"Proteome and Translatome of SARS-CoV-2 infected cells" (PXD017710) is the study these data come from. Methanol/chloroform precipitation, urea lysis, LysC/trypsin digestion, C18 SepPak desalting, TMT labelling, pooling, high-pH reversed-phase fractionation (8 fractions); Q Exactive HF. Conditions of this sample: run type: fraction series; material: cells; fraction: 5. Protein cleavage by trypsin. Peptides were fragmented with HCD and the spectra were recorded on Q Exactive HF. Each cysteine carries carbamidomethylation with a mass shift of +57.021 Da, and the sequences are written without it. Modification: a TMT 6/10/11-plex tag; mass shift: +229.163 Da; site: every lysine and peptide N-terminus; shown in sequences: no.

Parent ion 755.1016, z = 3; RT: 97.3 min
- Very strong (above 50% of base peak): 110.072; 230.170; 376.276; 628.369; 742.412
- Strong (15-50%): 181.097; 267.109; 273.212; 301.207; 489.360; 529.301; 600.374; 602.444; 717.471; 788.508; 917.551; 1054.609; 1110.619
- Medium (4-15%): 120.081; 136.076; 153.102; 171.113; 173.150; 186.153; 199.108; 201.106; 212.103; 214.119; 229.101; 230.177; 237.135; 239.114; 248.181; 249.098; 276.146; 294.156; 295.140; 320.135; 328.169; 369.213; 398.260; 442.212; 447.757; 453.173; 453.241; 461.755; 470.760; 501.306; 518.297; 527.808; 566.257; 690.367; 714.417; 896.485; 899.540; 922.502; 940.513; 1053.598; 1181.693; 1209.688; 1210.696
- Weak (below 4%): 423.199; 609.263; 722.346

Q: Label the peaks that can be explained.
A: 110.072 is H immonium | 171.113 is int. LG | 181.097 is int. PT-H2O | 199.108 is int. PT | 201.106 is int. PM-CO | 212.103 is int. NP | 214.119 is int. VN | 229.101 is int. PM | 230.170 is cleaved tag | 237.135 is int. VH | 239.114 is int. HE-CO | 249.098 is int. HE-H2O | 267.109 is int. HE | 273.212 is a_1 | 294.156 is int. GVH | 301.207 is b_1 | 328.169 is int. PMV | 369.213 is int. PTLG | 376.276 is y_1 | 398.260 is b_2 | 423.199 is int. GVHE | 442.212 is int. PMVN | 453.173 is int. HEAD | 489.360 is y_2 | 501.306 is a_3 | 527.808 is y_7²⁺ | 529.301 is b_3 | 600.374 is a_4 | 602.444 is y_3 | 628.369 is b_4 | 714.417 is a_5 | 717.471 is y_4 | 742.412 is b_5 | 788.508 is y_5 | 899.540 is y_6-H2O | 917.551 is y_6 | 922.502 is b_7-H2O | 940.513 is b_7 | 1053.598 is b_8 | 1054.609 is y_7 | 1110.619 is b_9 | 1181.693 is a_10 | 1209.688 is b_10 | 1210.696 is y_9

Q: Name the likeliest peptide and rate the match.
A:
- APMVNPTLGVHEADLLK | very high

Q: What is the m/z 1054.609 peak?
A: The peak at m/z 1054.609 belongs to y_7, i.e. the last 7 residues (HEADLLK), charge 1+.